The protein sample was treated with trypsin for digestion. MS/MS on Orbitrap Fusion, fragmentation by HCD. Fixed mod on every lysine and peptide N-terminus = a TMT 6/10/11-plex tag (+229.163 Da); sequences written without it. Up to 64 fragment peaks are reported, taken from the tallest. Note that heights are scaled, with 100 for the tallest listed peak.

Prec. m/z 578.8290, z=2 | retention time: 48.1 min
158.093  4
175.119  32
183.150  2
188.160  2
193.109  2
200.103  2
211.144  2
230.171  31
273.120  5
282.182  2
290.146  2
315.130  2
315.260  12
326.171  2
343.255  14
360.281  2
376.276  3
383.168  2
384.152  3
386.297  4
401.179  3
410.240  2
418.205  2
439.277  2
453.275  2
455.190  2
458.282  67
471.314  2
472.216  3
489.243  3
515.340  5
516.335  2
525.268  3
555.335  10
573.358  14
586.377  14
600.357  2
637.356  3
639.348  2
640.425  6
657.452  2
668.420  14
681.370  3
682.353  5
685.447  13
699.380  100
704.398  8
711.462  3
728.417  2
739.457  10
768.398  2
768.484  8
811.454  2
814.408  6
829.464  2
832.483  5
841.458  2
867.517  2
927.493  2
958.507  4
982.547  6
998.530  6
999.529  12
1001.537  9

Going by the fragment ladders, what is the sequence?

The precursor, m/z 578.8290 with charge state 2+, has neutral mass 1155.643 Da.

The y ladder begins at 19.018 (water plus a proton) and is read from the C-terminus:
y1 175.119: +156.101 = R
y2 290.146: +115.027 = D
y3 418.205: +128.059 = Q
y4 489.243: +71.038 = A
y6 699.380: +210.137 = maybe L/I + P; order not shown
y7 814.408: +115.028 = D
Step from the final y ion to the whole peptide (MH+): 342.24 = L/I with the terminal +229.16

From the N-terminus, the b series, with one proton (1.007) as its origin:
b1 343.255: +342.248 = L/I with the terminal +229.16
b2 458.282: +115.027 = D
b3 555.335: +97.053 = P
b4 668.420: +113.085 = L/I
b5 739.457: +71.037 = A
b6 867.517: +128.060 = Q
b7 982.547: +115.030 = D
The whole peptide (MH+ - H2O) lies 156.09 above the last b ion, matching R

Matched to IDPLAQDR, 1155.645 Da calc. Telling L from I takes more than these masses.

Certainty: 99%
Labelled peaks:
m/z 699.380: y6
m/z 458.282: b2
m/z 175.119: y1
m/z 230.171: tag ion
m/z 343.255: b1
m/z 668.420: b4
m/z 315.260: a1
m/z 739.457: b5
m/z 555.335: b3
m/z 814.408: y7
m/z 640.425: a4
m/z 982.547: b7
m/z 682.353: y6-17
m/z 273.120: y2-17
m/z 158.093: y1-17
m/z 525.268: PLAQD internal
m/z 489.243: y4
m/z 401.179: y3-17
m/z 472.216: y4-17
m/z 711.462: a5
m/z 681.370: y6-18
m/z 867.517: b6
m/z 290.146: y2
m/z 282.182: PLA internal
m/z 200.103: AQ internal
m/z 211.144: PL internal
m/z 183.150: PL-28 internal
m/z 410.240: PLAQ internal
m/z 315.130: AQD internal
m/z 326.171: DPL internal
m/z 418.205: y3